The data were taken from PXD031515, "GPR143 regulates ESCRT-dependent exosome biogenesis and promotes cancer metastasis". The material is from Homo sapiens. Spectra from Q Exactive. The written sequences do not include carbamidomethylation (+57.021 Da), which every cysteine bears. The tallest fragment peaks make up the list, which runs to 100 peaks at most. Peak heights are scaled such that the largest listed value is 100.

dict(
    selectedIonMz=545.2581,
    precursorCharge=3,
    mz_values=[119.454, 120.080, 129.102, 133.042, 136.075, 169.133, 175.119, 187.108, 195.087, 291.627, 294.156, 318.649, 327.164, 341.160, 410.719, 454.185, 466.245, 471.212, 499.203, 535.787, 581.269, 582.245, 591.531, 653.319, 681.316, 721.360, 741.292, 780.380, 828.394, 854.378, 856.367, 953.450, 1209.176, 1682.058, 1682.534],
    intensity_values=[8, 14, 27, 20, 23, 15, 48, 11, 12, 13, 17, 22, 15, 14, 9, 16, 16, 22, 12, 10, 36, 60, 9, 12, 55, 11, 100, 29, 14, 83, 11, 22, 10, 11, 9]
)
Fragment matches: {"741.292": "y5", "854.378": "y6", "582.245": "b5", "681.316": "b6", "175.119": "y1", "581.269": "y4", "780.380": "b7", "136.075": "Y immonium", "953.450": "y7", "133.042": "C(cam) immonium", "294.156": "b3", "454.185": "b4", "466.245": "y3", "341.160": "b6^2", "291.627": "b5^2", "653.319": "a6", "195.087": "b2"}
Match: GHVCQVVICDQYR - 0.99
Molecular formula: C68H108N22O21S2 | Theoretical neutral mass: 1632.7501 Da | Error: +1.5 ppm | Matched intensity: 71% | Source protein: Divergent protein kinase domain 1B (DIPK1B, Q5VUD6) | Species: Homo sapiens | Stretches of unproven order: G1-H2, Q11-Y12